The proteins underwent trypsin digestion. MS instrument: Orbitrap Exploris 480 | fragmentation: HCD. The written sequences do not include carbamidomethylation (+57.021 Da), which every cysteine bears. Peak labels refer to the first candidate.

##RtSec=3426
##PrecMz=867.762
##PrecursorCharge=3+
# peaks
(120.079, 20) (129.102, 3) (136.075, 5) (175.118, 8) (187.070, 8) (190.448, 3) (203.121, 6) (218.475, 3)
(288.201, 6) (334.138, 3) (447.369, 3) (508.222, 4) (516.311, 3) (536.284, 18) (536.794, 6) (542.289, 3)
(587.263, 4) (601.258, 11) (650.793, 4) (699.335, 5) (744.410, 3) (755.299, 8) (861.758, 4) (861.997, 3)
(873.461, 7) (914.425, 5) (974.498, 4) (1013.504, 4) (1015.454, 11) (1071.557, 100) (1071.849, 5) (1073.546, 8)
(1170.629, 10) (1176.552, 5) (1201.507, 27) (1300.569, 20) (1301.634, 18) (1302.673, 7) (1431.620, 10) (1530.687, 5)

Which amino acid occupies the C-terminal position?
Arginine, R.

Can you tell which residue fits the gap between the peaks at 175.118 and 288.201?
With a residue mass of 113.084, leucine or isoleucine (L/I) matches the gap of 113.083.

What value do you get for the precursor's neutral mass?
2600.264 Da, calculated as (m/z − 1.00728) × 3.

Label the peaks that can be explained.
175.118,y(1) +R
288.201,y(2) +I
516.311,y(4) +VE
873.461,y(7) +EEV
1071.557,y(9) +PT
536.284,y(9)^2+
1170.629,y(10) +V
755.299,b(6)
1015.454,b(8) +LF
508.222,b(8)^2+
1201.507,b(10) +GE
601.258,b(10)^2+
1300.569,b(11) +V
650.793,b(11)^2+
1431.620,b(12) +M
1530.687,b(13) +V
187.070,internal GE
334.138,internal FGE
120.079,F immonium

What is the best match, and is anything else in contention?
LHDMEELFGEVMVPTEEVVEIR (90%)

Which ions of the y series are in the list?
y1, y2, y4, y7, y9 and y10.

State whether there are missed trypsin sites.
Zero.